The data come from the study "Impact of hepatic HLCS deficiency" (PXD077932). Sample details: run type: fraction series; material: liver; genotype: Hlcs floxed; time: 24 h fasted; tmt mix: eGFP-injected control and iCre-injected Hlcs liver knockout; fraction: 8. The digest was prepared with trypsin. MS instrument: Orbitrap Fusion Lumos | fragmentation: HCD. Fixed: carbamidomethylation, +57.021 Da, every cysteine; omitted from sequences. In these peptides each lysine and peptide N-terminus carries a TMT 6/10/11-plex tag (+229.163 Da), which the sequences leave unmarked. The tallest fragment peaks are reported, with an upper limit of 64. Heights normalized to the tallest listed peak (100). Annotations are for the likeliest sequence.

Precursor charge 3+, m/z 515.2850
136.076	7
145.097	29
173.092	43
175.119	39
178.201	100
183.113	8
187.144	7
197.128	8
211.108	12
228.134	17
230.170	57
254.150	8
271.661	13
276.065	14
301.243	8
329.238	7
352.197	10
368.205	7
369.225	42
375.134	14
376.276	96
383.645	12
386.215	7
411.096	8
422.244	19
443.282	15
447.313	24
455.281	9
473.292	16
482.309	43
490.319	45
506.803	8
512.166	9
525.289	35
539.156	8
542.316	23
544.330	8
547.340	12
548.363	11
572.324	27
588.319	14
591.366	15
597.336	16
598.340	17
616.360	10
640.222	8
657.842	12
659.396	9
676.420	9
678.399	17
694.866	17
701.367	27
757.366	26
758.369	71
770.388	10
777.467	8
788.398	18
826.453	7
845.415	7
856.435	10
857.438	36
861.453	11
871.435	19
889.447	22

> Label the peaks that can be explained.
175.119 → y1
230.170 → intact tag
271.661 → y4^2
301.243 → a1
329.238 → b1
368.205 → int PNR
422.244 → y7^2
443.282 → b2
525.289 → y4-NH3
542.316 → y4
544.330 → a3
572.324 → b3
701.367 → b4
770.388 → b5-H2O
788.398 → b5
826.453 → y7-NH3
861.453 → a6
871.435 → b6-H2O
889.447 → b6

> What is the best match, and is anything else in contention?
{"VNEESTIPNRR": "99%"}